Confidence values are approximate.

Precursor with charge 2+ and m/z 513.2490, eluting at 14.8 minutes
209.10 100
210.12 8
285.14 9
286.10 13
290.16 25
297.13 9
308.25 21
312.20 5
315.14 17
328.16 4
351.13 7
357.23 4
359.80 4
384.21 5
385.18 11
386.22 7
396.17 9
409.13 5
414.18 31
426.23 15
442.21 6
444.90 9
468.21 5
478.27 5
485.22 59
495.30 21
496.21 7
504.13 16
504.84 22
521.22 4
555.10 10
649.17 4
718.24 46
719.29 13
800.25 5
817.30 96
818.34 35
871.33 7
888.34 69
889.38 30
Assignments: y2 +HR 312.20, y3 +N 426.23, y4 +E 555.10, y5 +Y 718.24, y5++ 359.80, y6 +V 817.30, y7 +A 888.34, y7++ 444.90, b2 +HA 209.10, b3 +V 308.25, y6-NH3 800.25, y7-NH3 871.33, b3-H2O 290.16, parent-H2O++ 504.13, y5 isotope 719.29, y6 isotope 818.34, y7 isotope 889.38
Top hit: HAVYENHR
Conf.: near certain, 99%
Calculated monoisotopic mass: 1024.4839 Da
Precursor mass error: -0.4 ppm
Protein: Galactokinase (galK, P39574)
Protein positions: 273-280
Observed mass: 1024.483 Da

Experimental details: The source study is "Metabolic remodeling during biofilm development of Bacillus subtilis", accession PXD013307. The sample was taken from Bacillus subtilis subsp. subtilis NCIB 3610 = ATCC 6051 = DSM 10. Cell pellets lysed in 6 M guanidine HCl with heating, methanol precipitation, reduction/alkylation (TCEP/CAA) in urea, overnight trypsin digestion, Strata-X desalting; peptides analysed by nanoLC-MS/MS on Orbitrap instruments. Sample details: strain: NCIB 3610; material: pellicle biofilm cells; time: 28 h. Protein digestion was performed with trypsin. Which fragmentation method? HCD. Fragment tolerance: 0.5 m/z.